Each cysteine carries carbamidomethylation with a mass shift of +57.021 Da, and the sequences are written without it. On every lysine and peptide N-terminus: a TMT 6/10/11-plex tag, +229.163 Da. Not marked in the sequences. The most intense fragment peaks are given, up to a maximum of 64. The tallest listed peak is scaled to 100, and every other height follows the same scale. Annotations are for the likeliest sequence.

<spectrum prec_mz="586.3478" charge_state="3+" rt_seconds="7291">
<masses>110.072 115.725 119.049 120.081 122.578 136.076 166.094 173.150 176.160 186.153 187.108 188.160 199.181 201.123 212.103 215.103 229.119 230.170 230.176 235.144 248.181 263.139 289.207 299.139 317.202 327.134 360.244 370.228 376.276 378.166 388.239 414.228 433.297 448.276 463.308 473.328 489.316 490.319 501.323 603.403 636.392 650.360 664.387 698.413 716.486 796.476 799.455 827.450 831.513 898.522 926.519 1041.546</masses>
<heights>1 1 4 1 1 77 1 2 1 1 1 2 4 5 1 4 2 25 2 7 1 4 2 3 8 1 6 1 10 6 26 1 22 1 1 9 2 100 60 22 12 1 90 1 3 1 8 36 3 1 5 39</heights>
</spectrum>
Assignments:
490.319 y3
664.387 b4
136.076 immonium Y
501.323 b3
1041.546 b7
827.450 b5
388.239 b2
230.170 tag ion
433.297 y2
603.403 y4
636.392 a4
376.276 y1
473.328 a3
317.202 b1
799.455 a5
235.144 YV-CO internal
378.166 YVD internal
360.244 a2
926.519 b6
201.123 DL-CO internal
215.103 VD internal
263.139 YV internal
716.486 y5
299.139 YY-CO internal
831.513 y6
289.207 a1
229.119 DL internal
370.228 b2-H2O
187.108 VD-CO internal
898.522 a6
327.134 YY internal
Ranked matches:
- SALYYVDLIGGK [near certain]
PTMs: only the fixed ones; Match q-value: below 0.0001; Organism: Homo sapiens; Neutral mass: 1756.022 Da

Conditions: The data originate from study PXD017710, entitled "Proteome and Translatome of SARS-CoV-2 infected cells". Sample from Homo sapiens. Experimental condition: run type: fraction series; material: cells; fraction: 6. Digested with trypsin. MS instrument: Q Exactive HF | fragmentation: HCD.